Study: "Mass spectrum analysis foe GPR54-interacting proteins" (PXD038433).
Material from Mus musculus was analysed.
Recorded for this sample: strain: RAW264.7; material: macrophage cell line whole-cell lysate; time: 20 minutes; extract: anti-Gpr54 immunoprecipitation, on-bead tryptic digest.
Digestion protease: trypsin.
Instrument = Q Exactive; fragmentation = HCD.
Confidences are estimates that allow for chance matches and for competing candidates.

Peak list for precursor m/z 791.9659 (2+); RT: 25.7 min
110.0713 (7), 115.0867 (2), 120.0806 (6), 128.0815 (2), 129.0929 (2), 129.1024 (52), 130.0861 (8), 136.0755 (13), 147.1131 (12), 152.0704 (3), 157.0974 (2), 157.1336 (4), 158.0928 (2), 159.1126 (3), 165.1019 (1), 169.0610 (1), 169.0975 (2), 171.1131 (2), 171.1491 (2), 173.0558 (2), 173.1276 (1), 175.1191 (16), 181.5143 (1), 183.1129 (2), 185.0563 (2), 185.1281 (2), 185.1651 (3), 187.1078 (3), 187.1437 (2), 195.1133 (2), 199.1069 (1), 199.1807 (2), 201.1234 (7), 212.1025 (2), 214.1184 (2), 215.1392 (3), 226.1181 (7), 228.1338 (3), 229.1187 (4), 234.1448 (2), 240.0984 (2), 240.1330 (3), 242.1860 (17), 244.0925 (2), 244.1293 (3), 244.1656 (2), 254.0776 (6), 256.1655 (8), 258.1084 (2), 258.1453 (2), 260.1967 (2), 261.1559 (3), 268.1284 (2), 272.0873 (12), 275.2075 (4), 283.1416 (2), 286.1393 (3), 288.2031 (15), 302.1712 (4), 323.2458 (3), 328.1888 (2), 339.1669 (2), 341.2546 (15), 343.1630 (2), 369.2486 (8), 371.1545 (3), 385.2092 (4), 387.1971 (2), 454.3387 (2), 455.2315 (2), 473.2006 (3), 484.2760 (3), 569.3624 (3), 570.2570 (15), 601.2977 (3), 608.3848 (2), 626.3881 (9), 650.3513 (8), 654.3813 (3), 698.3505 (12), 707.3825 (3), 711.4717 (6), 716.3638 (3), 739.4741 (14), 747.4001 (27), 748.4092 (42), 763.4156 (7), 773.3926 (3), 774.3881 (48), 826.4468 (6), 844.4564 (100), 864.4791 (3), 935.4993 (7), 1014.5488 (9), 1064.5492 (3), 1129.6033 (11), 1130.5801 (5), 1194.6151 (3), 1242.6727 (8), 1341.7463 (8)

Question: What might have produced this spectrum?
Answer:
1) LKVLDGIPPPYDKK (99%)

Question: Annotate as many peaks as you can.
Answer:
m/z 129.1024: y1-H2O
m/z 130.0861: y1-NH3
m/z 136.0755: imm. Y
m/z 147.1131: y1
m/z 242.1860: b2
m/z 275.2075: y2
m/z 286.1393: internal LDG
m/z 323.2458: b3-H2O
m/z 328.1888: internal VLD
m/z 341.2546: b3
m/z 385.2092: internal VLDG
m/z 454.3387: b4
m/z 455.2315: internal PPPY
m/z 473.2006: internal PPYD
m/z 569.3624: b5
m/z 570.2570: internal PPPYD
m/z 601.2977: internal PPYDK
m/z 626.3881: b6
m/z 650.3513: y5
m/z 698.3505: internal PPPYDK
m/z 711.4717: a7
m/z 739.4741: b7
m/z 747.4001: y6
m/z 826.4468: y7-H2O
m/z 844.4564: y7
m/z 1242.6727: y11
m/z 1341.7463: y12

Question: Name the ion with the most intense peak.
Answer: The ion y7 gives the peak at m/z 844.4564; it corresponds to the last 7 residues (PPPYDKK), charge 1+.

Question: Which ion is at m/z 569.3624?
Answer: That's b5 at m/z 569.3624, in other words the first 5 residues (LKVLD), charge 1+.

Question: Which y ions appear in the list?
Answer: y1, y2, y5, y6, y7, y11 and y12.

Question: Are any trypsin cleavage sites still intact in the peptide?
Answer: The sequence shows 2: after K2 and K13.